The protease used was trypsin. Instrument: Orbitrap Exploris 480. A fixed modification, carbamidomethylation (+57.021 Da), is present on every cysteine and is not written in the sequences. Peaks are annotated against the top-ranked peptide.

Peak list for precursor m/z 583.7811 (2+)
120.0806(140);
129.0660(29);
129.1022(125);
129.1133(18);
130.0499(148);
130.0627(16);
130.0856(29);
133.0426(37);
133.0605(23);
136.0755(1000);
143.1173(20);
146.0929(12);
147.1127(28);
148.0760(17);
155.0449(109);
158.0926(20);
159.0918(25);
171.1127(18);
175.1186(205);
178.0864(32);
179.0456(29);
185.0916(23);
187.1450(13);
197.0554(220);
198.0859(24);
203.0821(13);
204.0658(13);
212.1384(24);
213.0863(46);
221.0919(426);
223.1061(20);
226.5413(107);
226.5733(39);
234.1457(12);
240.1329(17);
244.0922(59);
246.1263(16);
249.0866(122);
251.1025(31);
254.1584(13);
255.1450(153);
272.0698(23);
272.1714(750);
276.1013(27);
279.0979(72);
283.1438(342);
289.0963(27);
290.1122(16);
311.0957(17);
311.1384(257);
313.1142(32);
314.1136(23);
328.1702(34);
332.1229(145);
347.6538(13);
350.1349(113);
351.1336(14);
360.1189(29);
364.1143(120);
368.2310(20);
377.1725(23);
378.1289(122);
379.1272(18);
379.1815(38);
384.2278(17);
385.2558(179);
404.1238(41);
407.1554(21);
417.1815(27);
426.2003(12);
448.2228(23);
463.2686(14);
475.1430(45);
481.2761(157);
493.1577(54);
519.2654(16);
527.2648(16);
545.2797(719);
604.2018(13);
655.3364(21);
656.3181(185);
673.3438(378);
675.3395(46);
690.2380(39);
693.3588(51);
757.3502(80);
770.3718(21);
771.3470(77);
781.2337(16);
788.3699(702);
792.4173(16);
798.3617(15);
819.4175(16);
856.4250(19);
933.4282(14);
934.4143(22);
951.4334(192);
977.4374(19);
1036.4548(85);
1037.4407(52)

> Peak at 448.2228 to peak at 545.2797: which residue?
Between the peaks lies a gap of 97.0569, matching proline (P), for which the residue mass is 97.0528.

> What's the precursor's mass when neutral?
1165.548 Da. Working: subtract the proton mass 1.00728 from the m/z, then multiply by 2.

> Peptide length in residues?
Residues: 10.

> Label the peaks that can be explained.
147.1127  y1
448.2228  y4
545.2797  y5
757.3502  y7
379.1815  y7++
856.4250  y8
311.1384  b2
129.1022  y1-H2O
130.0856  y1-NH3
481.2761  y5-CH4SO
693.3588  y7-CH4SO
283.1438  a2
120.0806  imm(F)
136.0755  imm(Y)

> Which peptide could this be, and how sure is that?
FYVPDPPGM[Oxidation]K [secure, 98%]